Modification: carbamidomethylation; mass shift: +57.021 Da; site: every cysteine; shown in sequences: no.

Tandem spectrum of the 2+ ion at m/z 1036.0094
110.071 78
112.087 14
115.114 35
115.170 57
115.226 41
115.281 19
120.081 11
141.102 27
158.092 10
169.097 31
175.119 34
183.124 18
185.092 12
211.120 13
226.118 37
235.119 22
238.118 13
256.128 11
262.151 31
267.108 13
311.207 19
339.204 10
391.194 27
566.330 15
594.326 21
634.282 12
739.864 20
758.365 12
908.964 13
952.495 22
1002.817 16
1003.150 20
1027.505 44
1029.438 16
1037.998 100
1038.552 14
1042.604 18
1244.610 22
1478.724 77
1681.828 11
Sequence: RAFLQAILEHEEQDESR - strong
Calculated monoisotopic mass: 2070.0130 Da
Share of listed intensity explained: 28%
Cleavages seen: 5 of 16
Protein: SWI/SNF-related matrix-associated actin-dependent regulator of chromatin subfamily A member 4 (SMARCA4, P51532)
Residues: 1244-1260
Residues whose order the peaks leave open: R1-E9, H10-E12, Q13-D14
Ions assigned:
110.071 78 imm H
112.087 14 imm R-NH3
115.114 35 ?
115.170 57 ?
115.226 41 ?
115.281 19 ?
120.081 11 imm F
141.102 27 ?
158.092 10 y1-NH3
169.097 31 ?
175.119 34 y1
183.124 18 ?
185.092 12 ?
211.120 13 b2-NH3
226.118 37 ?
235.119 22 ?
238.118 13 ?
256.128 11 ?
262.151 31 y2
267.108 13 ?
311.207 19 ?
339.204 10 ?
391.194 27 y3
566.330 15 ?
594.326 21 ?
634.282 12 y5
739.864 20 ?
758.365 12 ?
908.964 13 ?
952.495 22 ?
1002.817 16 ?
1003.150 20 ?
1027.505 44 parent-NH3++
1029.438 16 ?
1037.998 100 ?
1038.552 14 ?
1042.604 18 b9
1244.610 22 ?
1478.724 77 ?
1681.828 11 ?

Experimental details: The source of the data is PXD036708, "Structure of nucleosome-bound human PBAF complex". Taxonomy: Homo sapiens. Experimental condition: strain: Expi293F; material: purified recombinant PBAF complex bound to acetylated nucleosome; treatment: DSS cross-linking with ADP-BeF3. The proteins had been digested by trypsin. MS2 spectra: HCD, acquired on Q Exactive.